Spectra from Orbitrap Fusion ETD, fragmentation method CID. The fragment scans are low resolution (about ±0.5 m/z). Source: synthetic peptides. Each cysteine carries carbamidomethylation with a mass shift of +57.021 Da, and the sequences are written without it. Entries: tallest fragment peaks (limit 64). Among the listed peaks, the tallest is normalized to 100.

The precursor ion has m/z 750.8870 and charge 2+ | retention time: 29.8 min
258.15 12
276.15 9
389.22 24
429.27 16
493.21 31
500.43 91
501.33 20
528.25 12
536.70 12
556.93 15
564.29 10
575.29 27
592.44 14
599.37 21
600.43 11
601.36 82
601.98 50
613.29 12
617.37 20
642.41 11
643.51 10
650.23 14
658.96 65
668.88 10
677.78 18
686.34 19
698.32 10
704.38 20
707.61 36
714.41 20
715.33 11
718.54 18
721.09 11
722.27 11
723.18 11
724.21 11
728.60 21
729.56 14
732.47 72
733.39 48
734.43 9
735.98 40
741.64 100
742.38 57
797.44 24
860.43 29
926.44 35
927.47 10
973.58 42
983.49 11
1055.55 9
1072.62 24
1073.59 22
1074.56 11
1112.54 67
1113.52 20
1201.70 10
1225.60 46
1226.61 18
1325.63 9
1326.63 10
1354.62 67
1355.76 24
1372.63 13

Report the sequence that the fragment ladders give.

The precursor sits at m/z 750.8870 with charge 2+, so the neutral mass is 1499.759 Da.

y ladder, starting at 19.018 for water plus a proton, read from the C-terminus:
y2 276.15: +257.13 = maybe A + W, or C(+57.02) + P, or E + K/Q, or R + T; order not shown
y3 389.22: +113.07 = L/I
y 575.29: +186.07 = maybe W, or A + D, or E + G, or S + V; order not shown
y 704.38: +129.09 = E
y 860.43: +156.05 = R
y 973.58: +113.15 = L/I
y 1072.62: +99.04 = V
y 1201.70: +129.08 = E
Subtracting the last y ion from MH+: 299.07 = maybe L/I + W; order not shown

b ions read from the N-terminal end; the starting point is a proton (1.007):
b 429.27: +428.26 = an unassigned stretch
b 528.25: +98.98 = V
b 797.44: +269.19 = maybe L/I + R; order not shown
b 926.44: +129.00 = E
b 983.49: +57.05 = G
b 1112.54: +129.05 = E
b 1225.60: +113.06 = L/I
b 1354.62: +129.02 = E
From the final b ion to the full peptide (MH+, water subtracted): 128.14 = K/Q

These steps get as far as <gap 299.07>EVLREGELE(K/Q), leaving the gaps open. L is written for L/I.

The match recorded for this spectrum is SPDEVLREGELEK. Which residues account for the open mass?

299.07 = SPD (calculated 299.112)
The whole peptide comes to 1499.747 Da, against 1499.759 measured.

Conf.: confident
Peak annotations:
ion	m/z
y2-18	258.15
y2	276.15
y3	389.22
b4	429.27
b5	528.25
y9^2	536.70
b10^2	556.93
y5	575.29
y10^2	601.36
a6 or b11^2	613.29
y11^2	658.96
b12^2	677.78
y6-18	686.34
y6	704.38
y12^2	707.61
prec-18^2	741.64
b7	797.44
y7	860.43
b8	926.44
b8 iso1	927.47
y8	973.58
b9	983.49
y9-17	1055.55
y9	1072.62
b10	1112.54
b10 iso1	1113.52
y10	1201.70
b11	1225.60
b11 iso1	1226.61
a12	1326.63
b12	1354.62
b12 iso1	1355.76